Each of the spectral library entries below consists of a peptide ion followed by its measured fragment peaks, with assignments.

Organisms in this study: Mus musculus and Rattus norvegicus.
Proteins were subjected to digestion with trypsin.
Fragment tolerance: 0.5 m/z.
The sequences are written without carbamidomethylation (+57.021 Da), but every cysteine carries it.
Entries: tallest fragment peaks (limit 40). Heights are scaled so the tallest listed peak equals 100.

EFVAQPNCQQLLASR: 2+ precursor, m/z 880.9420
1186.61(100.0) (y10);
1187.56(10.7) (y10 isotope);
575.28(9.1) (b5);
648.78(8.5) (y11-H2O++);
593.85(7.1) (y10++);
657.83(6.5) (y11++);
1428.83(6.3) (b12);
333.09(5.8) (y3);
1587.03(5.3) (b14);
975.48(5.2) (y8);
1169.70(4.7) (y10-NH3);
872.21(4.6) (precursor-H2O++);
743.09(4.0) (y13++);
1385.60(3.9) (y12);
1314.74(3.7) (y11);
863.15(3.6);
1410.34(3.5);
559.44(2.9) (y5);
1170.71(2.9) (y10-NH3 isotope);
1001.51(2.8);
557.14(2.6) (b5-H2O);
693.29(2.6);
441.26(2.4);
446.59(2.4);
1036.31(2.4);
1104.46(2.4);
1110.59(2.4);
410.22(2.3);
835.87(2.2);
557.76(2.1);
687.55(2.0) (y6);
315.33(2.0);
723.90(2.0);
1039.36(1.9);
325.28(1.8);
854.55(1.8);
806.55(1.7);
649.45(1.6);
831.46(1.6);
871.38(1.6)
Posterior probability: 99%